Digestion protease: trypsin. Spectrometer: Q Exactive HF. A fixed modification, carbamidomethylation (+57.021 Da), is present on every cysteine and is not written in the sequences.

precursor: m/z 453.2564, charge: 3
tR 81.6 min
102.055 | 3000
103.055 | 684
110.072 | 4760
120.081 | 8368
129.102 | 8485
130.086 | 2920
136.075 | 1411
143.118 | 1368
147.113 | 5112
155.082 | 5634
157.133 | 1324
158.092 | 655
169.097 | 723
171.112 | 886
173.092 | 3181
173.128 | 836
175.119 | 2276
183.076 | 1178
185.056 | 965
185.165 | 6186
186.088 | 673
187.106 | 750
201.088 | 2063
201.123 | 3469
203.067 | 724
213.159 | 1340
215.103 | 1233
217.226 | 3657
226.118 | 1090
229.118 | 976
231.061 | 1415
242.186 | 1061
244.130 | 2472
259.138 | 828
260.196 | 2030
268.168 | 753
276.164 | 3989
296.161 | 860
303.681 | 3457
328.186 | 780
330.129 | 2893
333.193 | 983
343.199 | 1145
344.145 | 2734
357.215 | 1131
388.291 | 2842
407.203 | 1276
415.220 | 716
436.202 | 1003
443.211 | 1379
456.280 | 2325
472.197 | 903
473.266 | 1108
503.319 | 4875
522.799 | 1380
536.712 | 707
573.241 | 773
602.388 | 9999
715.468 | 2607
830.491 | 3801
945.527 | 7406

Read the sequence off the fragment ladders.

Precursor neutral mass is 1356.747 Da (m/z 453.2564, charge state 3+).

The y ladder begins at 19.018 (water plus a proton) and is read from the C-terminus:
y1 147.113: +128.095 = K
y2 260.196: +113.083 = L/I
y3 388.291: +128.095 = K
y4 503.319: +115.028 = D
y5 602.388: +99.069 = V
y6 715.468: +113.080 = L/I
y7 830.491: +115.023 = D
y8 945.527: +115.036 = D
Delta (MH+ - last y): 412.23 = a gap of unknown composition

What the steps support is (412.23 Da)DDLVDKLK; they leave the rest open. L = Leu or Ile.

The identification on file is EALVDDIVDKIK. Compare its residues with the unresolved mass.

EALV accounts for the 412.23 gap (calc. 412.232).
Whole peptide: calculated 1356.750 Da, measured 1356.747.

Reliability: 99%
Fragment annotation: y5 (602.388); y1-18 (129.102); y8 (945.527); y1 (147.113); y4 (503.319); y7 (830.491); a2 (173.092); a1 (102.055); y1-17 (130.086); internal VDD (330.129); y3 (388.291); internal DDI (344.145); y6 (715.468); internal IVDK (456.280); b2 (201.088); y2 (260.196); y9(2+) (522.799); internal LVDD (443.211); b2-18 (183.076); internal VDK (343.199); internal DKI (357.215); y8(2+) (473.266); y2-18 (242.186); b3-18 (296.161); internal LVD (328.186)